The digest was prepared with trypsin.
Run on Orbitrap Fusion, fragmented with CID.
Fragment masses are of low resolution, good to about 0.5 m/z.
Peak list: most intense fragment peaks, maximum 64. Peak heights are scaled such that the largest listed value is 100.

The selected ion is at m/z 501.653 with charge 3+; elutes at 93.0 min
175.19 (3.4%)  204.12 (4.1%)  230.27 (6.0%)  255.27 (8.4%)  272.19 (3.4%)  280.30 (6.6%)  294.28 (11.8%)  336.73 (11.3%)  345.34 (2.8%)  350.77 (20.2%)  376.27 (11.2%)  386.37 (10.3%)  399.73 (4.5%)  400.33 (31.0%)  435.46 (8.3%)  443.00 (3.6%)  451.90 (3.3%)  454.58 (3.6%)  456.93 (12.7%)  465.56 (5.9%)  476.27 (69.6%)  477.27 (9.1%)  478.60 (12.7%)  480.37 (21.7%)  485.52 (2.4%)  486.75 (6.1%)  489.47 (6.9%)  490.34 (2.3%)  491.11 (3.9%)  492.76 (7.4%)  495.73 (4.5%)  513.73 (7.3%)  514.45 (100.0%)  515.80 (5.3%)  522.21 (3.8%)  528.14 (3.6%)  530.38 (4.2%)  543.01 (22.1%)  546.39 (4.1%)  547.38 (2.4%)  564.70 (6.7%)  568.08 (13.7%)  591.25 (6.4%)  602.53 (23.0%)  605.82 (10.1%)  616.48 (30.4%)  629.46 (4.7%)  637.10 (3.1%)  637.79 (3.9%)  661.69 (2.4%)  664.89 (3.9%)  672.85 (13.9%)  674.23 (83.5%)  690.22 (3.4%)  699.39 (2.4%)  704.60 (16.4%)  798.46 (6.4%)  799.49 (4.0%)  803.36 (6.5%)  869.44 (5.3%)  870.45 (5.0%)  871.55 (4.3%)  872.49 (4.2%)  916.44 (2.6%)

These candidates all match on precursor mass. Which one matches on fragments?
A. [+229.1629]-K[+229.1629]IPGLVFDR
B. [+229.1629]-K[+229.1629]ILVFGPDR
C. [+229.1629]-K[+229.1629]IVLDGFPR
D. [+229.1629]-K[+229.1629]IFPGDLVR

Answer: C ([+229.1629]-K[+229.1629]IVLDGFPR).

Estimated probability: 99%
Annotation:
y1: 175.19
y2: 272.19
y4: 476.27
y5: 591.25
y6: 704.60
y7: 803.36
y8: 916.44
b1^2: 294.28
b2^2: 350.77
b3^2: 400.33
b4^2: 456.93
b5^2: 514.45
b6^2: 543.01
b7^2: 616.48
b8^2: 664.89
y2-NH3: 255.27
y4 iso1: 477.27